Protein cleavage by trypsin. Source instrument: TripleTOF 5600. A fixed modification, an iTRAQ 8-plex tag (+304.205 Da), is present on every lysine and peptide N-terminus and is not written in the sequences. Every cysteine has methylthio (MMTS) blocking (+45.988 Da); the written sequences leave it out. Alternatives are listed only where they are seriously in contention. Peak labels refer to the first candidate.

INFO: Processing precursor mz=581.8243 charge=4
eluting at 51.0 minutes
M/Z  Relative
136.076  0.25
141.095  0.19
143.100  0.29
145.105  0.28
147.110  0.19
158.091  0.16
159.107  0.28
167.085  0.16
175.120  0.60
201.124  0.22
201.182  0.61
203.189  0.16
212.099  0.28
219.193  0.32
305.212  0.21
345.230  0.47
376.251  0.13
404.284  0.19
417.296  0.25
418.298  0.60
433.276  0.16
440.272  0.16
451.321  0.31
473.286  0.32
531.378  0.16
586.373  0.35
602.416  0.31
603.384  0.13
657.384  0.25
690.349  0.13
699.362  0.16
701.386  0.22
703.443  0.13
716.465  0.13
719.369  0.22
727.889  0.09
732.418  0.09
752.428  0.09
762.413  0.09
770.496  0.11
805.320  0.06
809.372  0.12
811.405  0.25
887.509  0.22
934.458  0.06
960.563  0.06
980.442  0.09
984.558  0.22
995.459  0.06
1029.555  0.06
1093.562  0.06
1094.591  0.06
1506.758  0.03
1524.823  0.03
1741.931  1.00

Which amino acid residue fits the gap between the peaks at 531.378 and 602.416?
Taking the difference yields 71.038, in agreement with alanine (A), residue mass 71.037.

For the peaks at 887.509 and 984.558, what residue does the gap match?
Gap of 97.049 observed, consistent with residue mass 97.053 for proline (P).

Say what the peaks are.
175.120: y1 +R
473.286: y4 +ANI
586.373: y5 +I
701.386: y6 +D
887.509: y8 +SV
984.558: y9 +P
811.405: y15++
418.298: b1 +I
531.378: b2 +L
602.416: b3 +A
1524.823: b12
158.091: y1-NH3
1506.758: y14-H2O
305.212: whole tag

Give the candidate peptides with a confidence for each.
ILATPPQEDAPSVDIANIR (prob. 99%)

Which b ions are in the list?
b1, b2, b3 and b12.

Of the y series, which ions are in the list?
y1, y4, y5, y6, y8, y9 and y15.

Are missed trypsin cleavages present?
The peptide contains none.

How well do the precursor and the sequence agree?
Calc. m/z 581.8245, error -0.4 ppm.